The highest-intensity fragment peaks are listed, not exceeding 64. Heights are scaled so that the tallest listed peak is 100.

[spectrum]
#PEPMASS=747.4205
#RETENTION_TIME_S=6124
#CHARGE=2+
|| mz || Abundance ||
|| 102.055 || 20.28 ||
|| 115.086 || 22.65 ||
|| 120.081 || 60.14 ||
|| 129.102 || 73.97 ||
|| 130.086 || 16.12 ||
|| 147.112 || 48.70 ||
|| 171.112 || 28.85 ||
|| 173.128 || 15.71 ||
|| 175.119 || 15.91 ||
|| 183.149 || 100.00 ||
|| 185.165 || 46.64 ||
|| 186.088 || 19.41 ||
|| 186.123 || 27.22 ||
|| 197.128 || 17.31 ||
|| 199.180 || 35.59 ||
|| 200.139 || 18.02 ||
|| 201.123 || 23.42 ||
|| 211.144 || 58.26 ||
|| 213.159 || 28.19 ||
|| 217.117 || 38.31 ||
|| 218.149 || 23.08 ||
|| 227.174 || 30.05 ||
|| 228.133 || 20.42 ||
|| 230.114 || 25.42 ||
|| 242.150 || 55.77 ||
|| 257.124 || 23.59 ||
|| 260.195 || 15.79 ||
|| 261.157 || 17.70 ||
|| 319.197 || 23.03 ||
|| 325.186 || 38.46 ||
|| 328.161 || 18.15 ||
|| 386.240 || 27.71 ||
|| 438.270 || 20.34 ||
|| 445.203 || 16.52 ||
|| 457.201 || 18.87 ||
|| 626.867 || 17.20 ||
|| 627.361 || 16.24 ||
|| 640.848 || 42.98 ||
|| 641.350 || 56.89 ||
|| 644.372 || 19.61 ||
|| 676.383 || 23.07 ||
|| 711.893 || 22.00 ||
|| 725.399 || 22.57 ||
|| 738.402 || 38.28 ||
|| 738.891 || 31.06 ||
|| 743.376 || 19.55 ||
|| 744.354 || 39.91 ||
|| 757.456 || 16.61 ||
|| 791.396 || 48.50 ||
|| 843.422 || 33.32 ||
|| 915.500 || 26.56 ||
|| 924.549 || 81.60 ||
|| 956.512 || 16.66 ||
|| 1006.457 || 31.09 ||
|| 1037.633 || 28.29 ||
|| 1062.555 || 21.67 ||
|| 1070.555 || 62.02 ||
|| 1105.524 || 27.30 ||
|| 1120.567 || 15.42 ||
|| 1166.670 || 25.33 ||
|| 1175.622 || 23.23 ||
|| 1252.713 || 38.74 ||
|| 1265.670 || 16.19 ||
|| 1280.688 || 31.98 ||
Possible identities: no confident match

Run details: Digestion was done with trypsin. How were the spectra acquired? On Orbitrap Exploris 480, using HCD.